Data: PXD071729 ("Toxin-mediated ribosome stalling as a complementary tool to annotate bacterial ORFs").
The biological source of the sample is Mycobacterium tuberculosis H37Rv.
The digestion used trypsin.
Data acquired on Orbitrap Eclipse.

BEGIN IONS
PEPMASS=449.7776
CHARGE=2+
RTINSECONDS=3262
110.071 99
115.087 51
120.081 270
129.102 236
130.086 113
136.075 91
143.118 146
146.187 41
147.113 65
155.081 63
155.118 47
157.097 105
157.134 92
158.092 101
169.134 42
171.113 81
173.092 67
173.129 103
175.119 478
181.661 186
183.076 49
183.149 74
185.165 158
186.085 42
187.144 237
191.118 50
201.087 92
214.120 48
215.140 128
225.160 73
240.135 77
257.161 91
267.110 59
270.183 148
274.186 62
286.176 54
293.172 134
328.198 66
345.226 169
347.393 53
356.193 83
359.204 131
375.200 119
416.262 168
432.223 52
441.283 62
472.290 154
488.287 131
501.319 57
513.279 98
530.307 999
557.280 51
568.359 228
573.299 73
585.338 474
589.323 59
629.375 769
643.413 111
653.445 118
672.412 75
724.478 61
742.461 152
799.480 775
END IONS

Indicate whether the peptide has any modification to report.
None to report.

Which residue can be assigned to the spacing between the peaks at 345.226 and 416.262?
Gap 71.036: alanine (A), residue mass 71.037.

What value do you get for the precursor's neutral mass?
897.541 Da, which is the difference m/z − 1.00728 multiplied by 2.

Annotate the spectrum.
  129.102 a2
  143.118 GL-CO internal
  157.097 b2
  158.092 y1-NH3
  171.113 GL internal
  175.119 y1
  214.120 VN internal
  257.161 y2-NH3
  270.183 b3
  274.186 y2
  328.198 y3-NH3
  345.226 y3
  356.193 VNAA internal
  416.262 y4
  513.279 y5-NH3
  530.307 y5
  629.375 y6
  742.461 y7
  799.480 y8

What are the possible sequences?
VGLVNAAVR
Posterior probability: 99%
Runners-up: none